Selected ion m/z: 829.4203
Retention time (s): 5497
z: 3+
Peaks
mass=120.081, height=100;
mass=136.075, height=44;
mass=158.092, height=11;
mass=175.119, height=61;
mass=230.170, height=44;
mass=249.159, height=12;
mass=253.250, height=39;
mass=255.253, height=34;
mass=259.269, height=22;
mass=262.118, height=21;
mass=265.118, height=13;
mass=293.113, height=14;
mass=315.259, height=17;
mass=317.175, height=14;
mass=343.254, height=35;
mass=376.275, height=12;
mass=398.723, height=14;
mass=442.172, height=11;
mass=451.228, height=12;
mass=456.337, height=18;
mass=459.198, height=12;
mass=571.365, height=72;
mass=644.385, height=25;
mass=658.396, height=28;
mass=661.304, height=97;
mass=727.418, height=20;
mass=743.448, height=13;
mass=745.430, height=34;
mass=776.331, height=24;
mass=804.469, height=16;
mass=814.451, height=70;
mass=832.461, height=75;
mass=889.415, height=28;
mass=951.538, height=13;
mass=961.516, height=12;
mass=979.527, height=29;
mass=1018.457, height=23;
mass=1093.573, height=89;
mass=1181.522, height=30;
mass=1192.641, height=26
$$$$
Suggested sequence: (tmt)-ILDSSSFNVLYEIDGQWDR
P(correct): 0.99
Alternatives: none in contention
PTMs: a TMT 6/10/11-plex tag on the N-terminus
Chemical formula: C109[13C]4H169N26[15N]O36
Calculated mass: 2485.2328 Da
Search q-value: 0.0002
Source protein: Uncharacterized protein (KIW84_040508, A0A9D5AN37)
Species: Pisum sativum
Residues whose order the peaks leave open: G15-D18
Assignments:
120.08: Imm-F
136.08: Imm-Y
158.09: y1-NH3
175.12: y1
230.17: tag ion
262.12: int(FN)
265.12: int(YE-CO)
293.11: int(YE)
315.26: a1
343.25: b1
456.34: b2
459.20: y3-NH3
571.37: b3
658.40: b4
661.30: y5
727.42: b5-H2O
745.43: b5
776.33: y6
804.47: a6
814.45: b6-H2O
832.46: b6
889.42: y7
951.54: a7
961.52: b7-H2O
979.53: b7
1018.46: y8
1093.57: b8
1181.52: y9
1192.64: b9

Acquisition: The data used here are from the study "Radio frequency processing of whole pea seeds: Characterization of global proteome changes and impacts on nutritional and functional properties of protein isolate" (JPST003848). Taxon: Lathyrus oleraceus subsp. oleraceus. The sample: material: seed protein isolate. The proteins underwent trypsin digestion. The instrument used was Q Exactive.